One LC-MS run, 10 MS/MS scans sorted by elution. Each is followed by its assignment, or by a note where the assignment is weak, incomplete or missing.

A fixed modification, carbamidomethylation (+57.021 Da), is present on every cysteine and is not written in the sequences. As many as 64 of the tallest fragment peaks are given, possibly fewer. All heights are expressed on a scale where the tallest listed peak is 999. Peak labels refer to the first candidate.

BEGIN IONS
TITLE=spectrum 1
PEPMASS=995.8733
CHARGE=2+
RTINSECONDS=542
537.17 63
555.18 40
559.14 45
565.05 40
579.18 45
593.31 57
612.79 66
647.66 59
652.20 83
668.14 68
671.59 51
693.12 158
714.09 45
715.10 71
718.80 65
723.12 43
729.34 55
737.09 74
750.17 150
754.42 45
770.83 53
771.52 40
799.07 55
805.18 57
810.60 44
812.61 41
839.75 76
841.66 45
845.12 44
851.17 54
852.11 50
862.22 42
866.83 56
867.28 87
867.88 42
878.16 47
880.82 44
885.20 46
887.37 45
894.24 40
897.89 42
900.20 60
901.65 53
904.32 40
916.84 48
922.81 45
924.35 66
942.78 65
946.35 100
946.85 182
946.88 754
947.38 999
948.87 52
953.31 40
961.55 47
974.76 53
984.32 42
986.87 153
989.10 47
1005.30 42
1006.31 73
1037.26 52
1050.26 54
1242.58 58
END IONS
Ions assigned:
mz,ion
729.34,y6
750.17,b6
922.81,b16++
612.79,y11-NH3++
770.83,y14-H3PO4++
537.17,b5-H3PO4
652.20,b6-H3PO4
946.88,p-H3PO4++
986.87,p-H2O++
947.38,p-H3PO4++ M+1
Peptide call: KGS(ph)DS(ph)DPSQEAHSQTEK, probability 0.85

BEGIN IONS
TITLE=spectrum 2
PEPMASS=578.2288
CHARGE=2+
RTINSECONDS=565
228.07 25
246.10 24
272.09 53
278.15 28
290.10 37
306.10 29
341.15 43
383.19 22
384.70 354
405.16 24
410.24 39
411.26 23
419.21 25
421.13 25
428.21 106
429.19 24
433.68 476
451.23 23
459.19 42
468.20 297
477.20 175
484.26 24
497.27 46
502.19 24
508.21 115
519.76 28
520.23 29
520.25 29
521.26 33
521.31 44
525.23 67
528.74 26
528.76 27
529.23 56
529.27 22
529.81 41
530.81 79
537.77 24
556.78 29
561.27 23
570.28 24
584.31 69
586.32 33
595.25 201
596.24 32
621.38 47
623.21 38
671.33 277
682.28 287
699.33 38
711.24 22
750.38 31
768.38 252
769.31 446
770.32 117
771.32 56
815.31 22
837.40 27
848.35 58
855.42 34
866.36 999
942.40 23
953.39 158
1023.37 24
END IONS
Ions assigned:
mz,ion
508.21,y4
595.25,y5 +S
682.28,y6 +S
769.31,y7 +S
866.36,y8 +P
433.68,y8++
953.39,y9 +S
477.20,y9++
290.10,b3 +DSS
410.24,y4-H3PO4
497.27,y5-H3PO4
584.31,y6-H3PO4
671.33,y7-H3PO4
768.38,y8-H3PO4
848.35,y8-H2O
384.70,y8-H3PO4++
855.42,y9-H3PO4
428.21,y9-H3PO4++
468.20,y9-H2O++
272.09,b3-H2O
Peptide call: DSSPSSSPS(ph)PK, probability 0.98

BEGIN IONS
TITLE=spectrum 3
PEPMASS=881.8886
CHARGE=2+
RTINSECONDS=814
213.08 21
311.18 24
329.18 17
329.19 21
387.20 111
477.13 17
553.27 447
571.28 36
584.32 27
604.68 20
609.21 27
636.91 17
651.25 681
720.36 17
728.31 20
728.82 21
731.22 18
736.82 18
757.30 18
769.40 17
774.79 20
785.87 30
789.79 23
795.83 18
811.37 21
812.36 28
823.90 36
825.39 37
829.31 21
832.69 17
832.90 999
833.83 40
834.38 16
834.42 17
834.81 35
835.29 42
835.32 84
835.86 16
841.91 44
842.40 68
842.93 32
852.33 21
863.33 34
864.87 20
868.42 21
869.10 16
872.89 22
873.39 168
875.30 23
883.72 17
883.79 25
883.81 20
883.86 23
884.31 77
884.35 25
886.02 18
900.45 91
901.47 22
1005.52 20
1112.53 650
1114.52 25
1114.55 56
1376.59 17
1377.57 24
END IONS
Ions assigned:
mz,ion
387.20,y3 +PDR
651.25,y5 +PS(ph)
863.33,y7 +PD
329.19,b3 +ATR
584.32,b6 +PAS
900.45,b9 +TSQ
1112.53,b11 +PD
1376.59,b13 +PS(ph)
553.27,y5-H3PO4
311.18,b3-H2O
728.31,b14-H2O++
728.82,b14-NH3++
832.90,p-H3PO4++
872.89,p-H2O++
873.39,p-NH3++
Peptide call: ATRPASTSQPDPS(ph)PDR, probability 0.90

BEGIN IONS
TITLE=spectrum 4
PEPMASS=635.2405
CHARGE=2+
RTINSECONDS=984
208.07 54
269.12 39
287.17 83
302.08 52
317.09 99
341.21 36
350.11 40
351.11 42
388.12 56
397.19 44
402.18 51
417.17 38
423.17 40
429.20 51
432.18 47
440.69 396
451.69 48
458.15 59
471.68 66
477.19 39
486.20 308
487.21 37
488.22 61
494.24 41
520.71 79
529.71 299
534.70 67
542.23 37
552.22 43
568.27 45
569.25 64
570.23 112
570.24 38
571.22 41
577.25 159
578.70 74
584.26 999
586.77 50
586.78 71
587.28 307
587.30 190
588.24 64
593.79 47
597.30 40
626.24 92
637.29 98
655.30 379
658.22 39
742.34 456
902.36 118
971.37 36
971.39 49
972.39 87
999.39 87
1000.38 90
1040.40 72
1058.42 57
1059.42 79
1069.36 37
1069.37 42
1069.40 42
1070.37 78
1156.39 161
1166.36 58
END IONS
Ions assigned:
mz,ion
542.23,y4
655.30,y5 +L
742.34,y6 +S
902.36,y7 +C
451.69,y7++
1069.37,y8 +S(ph)
1156.39,y9 +S
578.70,y9++
637.29,y5-H2O
971.39,y8-H3PO4
486.20,y8-H3PO4++
1058.42,y9-H3PO4
529.71,y9-H3PO4++
350.11,b3-H2O
626.24,p-H2O++
Peptide call: LSS(ph)CSLEVS(ph)K, probability 0.45; alternatively SLS(ph)CSLEVS(ph)K, probability 0.30

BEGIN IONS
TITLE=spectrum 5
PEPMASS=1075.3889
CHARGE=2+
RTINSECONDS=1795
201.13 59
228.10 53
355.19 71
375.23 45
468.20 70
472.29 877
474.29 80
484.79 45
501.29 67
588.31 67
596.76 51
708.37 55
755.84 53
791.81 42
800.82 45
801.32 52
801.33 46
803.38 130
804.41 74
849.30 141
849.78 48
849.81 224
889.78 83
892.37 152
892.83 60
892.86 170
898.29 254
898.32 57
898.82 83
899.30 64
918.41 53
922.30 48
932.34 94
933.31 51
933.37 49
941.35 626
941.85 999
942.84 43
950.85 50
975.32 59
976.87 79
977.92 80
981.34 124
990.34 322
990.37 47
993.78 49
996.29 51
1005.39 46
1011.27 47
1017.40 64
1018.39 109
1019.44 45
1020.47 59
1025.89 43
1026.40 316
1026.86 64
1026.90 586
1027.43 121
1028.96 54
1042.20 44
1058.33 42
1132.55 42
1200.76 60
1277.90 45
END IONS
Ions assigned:
mz,ion
375.23,y3 +SLR
472.29,y4 +P
803.38,y7 +SED
918.41,y8 +D
1019.44,y9 +T
849.78,y14++
898.29,y15++ +P
990.34,y17++ +PS
355.19,b4
849.30,b8
889.78,y15-NH3++
892.83,y16-H3PO4++
933.31,y16-NH3++
941.35,y17-H3PO4++
981.34,y17-H2O++
976.87,y18-H3PO4++
1026.40,p-H3PO4++
941.85,y17-H3PO4++ M+1
1026.90,p-H3PO4++ M+1
Peptide call: VAPSPDS(ph)DS(ph)DTDSEDPSLR, probability 0.60; alternatively VAPSPDSDS(ph)DT(ph)DSEDPSLR, probability 0.25

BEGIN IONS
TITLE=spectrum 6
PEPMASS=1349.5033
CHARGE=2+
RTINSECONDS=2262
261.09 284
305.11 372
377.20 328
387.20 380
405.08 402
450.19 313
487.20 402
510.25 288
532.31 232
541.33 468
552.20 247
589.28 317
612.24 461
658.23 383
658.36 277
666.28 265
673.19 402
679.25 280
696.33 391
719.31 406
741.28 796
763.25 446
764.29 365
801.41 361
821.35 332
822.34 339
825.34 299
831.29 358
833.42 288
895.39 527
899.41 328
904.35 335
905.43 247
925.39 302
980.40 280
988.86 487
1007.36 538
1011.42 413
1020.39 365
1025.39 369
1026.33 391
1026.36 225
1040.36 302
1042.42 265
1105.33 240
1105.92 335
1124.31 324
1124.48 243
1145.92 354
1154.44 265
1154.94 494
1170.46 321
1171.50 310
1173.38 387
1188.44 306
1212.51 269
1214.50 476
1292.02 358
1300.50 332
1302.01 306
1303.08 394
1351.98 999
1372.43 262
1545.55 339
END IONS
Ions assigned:
mz,ion
741.28,b6
904.35,b7 +Y
719.31,y6-H3PO4
1105.92,y20-H3PO4++
1145.92,y20-H2O++
1154.44,y21-H3PO4++
1300.50,p-H3PO4++
1154.94,y21-H3PO4++ M+1
Peptide call: YEPYGMYSDDDANSDASSVCS(ph)ER, probability 0.25; alternatively YEPYGMYSDDDANS(ph)DASSVCSER, probability 0.20

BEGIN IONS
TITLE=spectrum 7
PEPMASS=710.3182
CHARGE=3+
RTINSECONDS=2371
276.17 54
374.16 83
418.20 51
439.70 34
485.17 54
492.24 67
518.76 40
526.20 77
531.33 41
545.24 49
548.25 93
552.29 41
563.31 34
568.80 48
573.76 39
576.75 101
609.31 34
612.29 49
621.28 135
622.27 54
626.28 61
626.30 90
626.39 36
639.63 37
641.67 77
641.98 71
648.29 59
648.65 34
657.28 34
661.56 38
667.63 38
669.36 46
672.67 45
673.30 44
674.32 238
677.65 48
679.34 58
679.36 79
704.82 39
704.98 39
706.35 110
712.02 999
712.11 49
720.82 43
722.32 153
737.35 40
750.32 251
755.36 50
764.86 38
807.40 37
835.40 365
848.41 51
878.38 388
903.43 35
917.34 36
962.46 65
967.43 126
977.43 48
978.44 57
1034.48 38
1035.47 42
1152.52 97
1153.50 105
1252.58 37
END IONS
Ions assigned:
mz,ion
492.24,y4
621.28,y5 +E
750.32,y6 +E
878.38,y7 +Q
439.70,y7++
1034.48,y9 +GV
526.20,b4
722.32,b6 +PV
835.40,b7 +I
418.20,b7++
548.25,b9++ +ME
1152.52,b10 +G
576.75,b10++
626.30,b11++ +V
374.16,y3-NH3
573.76,y10-NH3++
Peptide call: RTST(ph)PVIMEGVQEETDTR, probability 0.50; alternatively RTS(ph)TPVIMEGVQEETDTR, probability 0.35; alternatively RT(ph)STPVIMEGVQEETDTR, probability 0.15

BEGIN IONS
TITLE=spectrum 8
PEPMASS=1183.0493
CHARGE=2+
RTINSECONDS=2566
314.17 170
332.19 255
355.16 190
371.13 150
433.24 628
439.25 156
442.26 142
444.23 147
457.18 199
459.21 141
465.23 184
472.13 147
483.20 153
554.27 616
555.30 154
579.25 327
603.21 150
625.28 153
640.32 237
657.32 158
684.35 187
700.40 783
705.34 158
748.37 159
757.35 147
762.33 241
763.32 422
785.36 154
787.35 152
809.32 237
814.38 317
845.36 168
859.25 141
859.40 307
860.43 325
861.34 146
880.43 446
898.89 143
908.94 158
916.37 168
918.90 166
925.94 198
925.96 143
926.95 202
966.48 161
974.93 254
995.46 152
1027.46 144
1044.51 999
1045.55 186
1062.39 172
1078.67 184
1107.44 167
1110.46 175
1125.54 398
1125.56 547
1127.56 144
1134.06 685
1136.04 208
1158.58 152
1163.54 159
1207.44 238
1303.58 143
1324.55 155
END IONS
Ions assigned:
mz,ion
332.19,y3 +GQK
433.24,y4 +T
700.40,y7 +PAV
860.43,y8 +C
1044.51,y10 +PS
974.93,y18++
554.27,b5
785.36,b8 +GSS
1027.46,b10 +LE
925.96,y18-H3PO4++
880.43,b9-H2O
1303.58,b12-H2O
1134.06,p-H3PO4++
Peptide call: VSMVHGSSLET(ph)LPSCPAVTGQK, probability 0.50; alternatively VSMVHGS(ph)SLETLPSCPAVTGQK, probability 0.20; alternatively VSMVHGSS(ph)LETLPSCPAVTGQK, probability 0.20

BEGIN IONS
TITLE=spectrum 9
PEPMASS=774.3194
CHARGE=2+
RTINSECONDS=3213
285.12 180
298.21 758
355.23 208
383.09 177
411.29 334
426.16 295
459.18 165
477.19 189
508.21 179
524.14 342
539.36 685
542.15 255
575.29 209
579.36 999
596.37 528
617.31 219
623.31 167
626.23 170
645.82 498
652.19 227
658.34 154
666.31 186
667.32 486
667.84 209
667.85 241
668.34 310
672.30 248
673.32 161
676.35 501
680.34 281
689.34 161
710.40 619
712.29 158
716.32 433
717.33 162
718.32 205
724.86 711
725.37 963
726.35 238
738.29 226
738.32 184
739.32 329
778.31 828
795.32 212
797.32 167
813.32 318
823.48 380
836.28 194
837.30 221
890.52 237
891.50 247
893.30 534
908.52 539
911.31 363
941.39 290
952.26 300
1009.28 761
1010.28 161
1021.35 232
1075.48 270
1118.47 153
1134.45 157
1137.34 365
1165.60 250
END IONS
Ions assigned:
mz,ion
952.26,y8
1009.28,y9 +G
1137.34,y10 +Q
298.21,b3 +ALL
411.29,b4 +L
539.36,b5 +Q
596.37,b6 +G
908.52,b9 +PSQ
542.15,y5-H3PO4
911.31,y9-H3PO4
579.36,b6-NH3
890.52,b9-H2O
891.50,b9-NH3
383.09,int QSS(ph)
Peptide call: ALLLQGPSQSS(ph)S(ph)EA, probability 0.45; alternatively ALLLQGPSQS(ph)SS(ph)EA, probability 0.20; alternatively ALLLQGPSQS(ph)S(ph)SEA, probability 0.15

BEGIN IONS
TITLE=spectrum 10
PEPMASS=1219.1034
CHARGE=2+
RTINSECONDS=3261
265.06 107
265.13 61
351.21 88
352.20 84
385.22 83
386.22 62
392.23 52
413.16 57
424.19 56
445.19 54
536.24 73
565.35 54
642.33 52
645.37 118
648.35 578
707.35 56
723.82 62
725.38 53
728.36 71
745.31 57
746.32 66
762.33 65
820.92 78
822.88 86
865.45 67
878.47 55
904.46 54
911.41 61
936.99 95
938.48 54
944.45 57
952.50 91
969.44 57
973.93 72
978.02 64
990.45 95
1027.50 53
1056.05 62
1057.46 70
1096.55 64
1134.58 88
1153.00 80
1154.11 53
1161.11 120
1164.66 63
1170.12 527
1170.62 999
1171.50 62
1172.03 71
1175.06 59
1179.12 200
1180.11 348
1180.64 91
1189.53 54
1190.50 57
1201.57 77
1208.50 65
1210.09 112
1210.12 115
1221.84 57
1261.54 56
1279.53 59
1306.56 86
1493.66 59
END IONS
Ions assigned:
mz,ion
565.35,y5
385.22,b3 +VER
746.32,b6 +PPS(ph)
990.45,b8 +PF
1208.50,b10 +SM
1279.53,b11 +A
351.21,y3-H2O
352.20,y3-NH3
645.37,y6-NH3
978.02,y19-H3PO4++
1056.05,y20-H3PO4++
1096.55,y20-NH3++
648.35,b6-H3PO4
1190.50,b10-H2O
1261.54,b11-H2O
822.88,b15-H2O++
1170.12,p-H3PO4++
1210.12,p-H2O++
1170.62,p-H3PO4++ M+1
Peptide call: VERPPS(ph)PFSMAPQASLPPVPPR, probability 0.90

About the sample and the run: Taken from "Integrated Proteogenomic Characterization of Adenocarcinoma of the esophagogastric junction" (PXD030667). This sample is of Homo sapiens origin. Digest: trypsin. Instrument | autoflex.